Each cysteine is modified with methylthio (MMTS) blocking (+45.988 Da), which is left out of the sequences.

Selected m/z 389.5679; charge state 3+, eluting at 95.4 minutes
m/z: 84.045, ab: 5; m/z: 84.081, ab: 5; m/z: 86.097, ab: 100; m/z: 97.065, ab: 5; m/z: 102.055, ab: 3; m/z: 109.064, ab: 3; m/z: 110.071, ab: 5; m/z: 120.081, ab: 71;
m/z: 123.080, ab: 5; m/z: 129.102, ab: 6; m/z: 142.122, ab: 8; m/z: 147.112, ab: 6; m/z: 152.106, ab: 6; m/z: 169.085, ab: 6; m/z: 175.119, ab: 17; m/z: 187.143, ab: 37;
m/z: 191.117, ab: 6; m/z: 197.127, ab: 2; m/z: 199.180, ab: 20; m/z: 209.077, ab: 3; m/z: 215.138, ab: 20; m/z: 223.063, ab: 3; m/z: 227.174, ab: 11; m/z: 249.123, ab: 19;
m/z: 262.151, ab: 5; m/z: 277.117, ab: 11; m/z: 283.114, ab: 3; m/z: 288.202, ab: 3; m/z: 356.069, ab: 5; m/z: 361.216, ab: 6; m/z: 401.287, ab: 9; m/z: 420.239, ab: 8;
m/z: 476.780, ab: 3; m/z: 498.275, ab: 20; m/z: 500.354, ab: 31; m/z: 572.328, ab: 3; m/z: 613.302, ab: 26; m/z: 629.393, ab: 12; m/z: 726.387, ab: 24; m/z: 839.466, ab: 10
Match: LTLLIDHVSR
Reliability: firm, 99%
Error: -0.0 ppm; Bond coverage: 8 of 9; Source protein: Sphingoid long chain base kinase 4 (LCB4, Q12246); Residues: 187-196
Fragment ions: 86.097 -> Imm-L/I; 110.071 -> Imm-H; 175.119 -> y1; 187.143 -> a2; 197.127 -> b2-H2O; 199.180 -> internal LL-CO; 215.138 -> b2; 227.174 -> internal LL; 262.151 -> y2; 361.216 -> y3; 420.239 -> y7²⁺; 476.780 -> y8²⁺; 498.275 -> y4; 613.302 -> y5; 726.387 -> y6; 839.466 -> y7

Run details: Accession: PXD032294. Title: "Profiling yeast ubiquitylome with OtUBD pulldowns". Derived from Saccharomyces cerevisiae. The sample: material: whole cell lysate, affinity pulldown eluate; medium: YPD; time: mid-exponential phase. Proteolytic enzyme: trypsin. Mass spectrometer: Q Exactive.